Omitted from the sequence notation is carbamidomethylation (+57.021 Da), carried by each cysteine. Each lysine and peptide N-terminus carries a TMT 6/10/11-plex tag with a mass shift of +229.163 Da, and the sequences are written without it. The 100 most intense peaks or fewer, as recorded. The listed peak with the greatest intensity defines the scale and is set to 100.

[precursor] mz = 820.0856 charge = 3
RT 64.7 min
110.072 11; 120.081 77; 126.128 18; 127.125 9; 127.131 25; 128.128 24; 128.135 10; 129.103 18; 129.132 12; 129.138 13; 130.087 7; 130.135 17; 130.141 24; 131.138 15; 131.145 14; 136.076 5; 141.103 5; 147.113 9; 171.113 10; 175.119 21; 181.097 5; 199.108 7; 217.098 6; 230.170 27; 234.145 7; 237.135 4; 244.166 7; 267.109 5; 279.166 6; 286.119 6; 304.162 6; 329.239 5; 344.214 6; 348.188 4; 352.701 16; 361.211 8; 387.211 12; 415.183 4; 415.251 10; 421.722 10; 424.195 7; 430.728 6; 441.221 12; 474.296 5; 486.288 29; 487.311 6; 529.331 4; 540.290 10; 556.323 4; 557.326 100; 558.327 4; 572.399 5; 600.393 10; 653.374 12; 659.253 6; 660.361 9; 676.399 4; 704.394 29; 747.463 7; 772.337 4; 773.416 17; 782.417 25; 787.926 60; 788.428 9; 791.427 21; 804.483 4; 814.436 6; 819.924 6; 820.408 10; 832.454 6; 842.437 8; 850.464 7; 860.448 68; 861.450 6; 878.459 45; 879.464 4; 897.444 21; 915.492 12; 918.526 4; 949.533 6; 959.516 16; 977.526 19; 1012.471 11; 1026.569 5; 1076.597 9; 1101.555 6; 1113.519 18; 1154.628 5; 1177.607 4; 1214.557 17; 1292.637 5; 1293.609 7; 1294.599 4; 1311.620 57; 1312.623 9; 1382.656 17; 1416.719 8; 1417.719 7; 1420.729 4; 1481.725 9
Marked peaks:
175.119,y1
304.162,y2
441.221,y3
540.290,y4
653.374,y5
782.417,y6
897.444,y7
1012.471,y8
1113.519,y9
1214.557,y10
1311.620,y11
1382.656,y12
1481.725,y13
344.214,b1
415.251,b2
486.288,b3
557.326,b4
704.394,b5
791.427,b6
878.459,b7
977.526,b8
1076.597,b9
424.195,y3-NH3
1293.609,y11-H2O
773.416,b6-H2O
860.448,b7-H2O
959.516,b8-H2O
529.331,a4
676.399,a5
850.464,a7
949.533,a8
171.113,int VA
181.097,int PT-H2O
199.108,int PT
237.135,int VH
267.109,int HE
415.183,int PTTD
659.253,int PTTDDE
110.072,H immonium
120.081,F immonium
230.170,intact tag
126.128,reporter ion
127.125,reporter ion
127.131,reporter ion
128.128,reporter ion
128.135,reporter ion
129.132,reporter ion
129.138,reporter ion
130.135,reporter ion
130.141,reporter ion
131.138,reporter ion
131.145,reporter ion
558.327,b4 13C
861.450,b7-H2O 13C
879.464,b7 13C
1312.623,y11 13C
Likeliest peptide: NAAAFSSVVAPTTDDEIVHER, 0.99
PTMs: only the fixed ones | Chemical formula: C103[13C]4H169N28[15N]O37 | Theoretical neutral mass: 2457.2339 Da | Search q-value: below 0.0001 | Observed mass: 2457.235 Da | Residues whose order the peaks leave open: none

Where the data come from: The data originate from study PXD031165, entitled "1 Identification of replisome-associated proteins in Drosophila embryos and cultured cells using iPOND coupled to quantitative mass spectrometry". Species of origin: Drosophila melanogaster. Protein digestion was performed with trypsin. The technique used to fragment the peptides was HCD.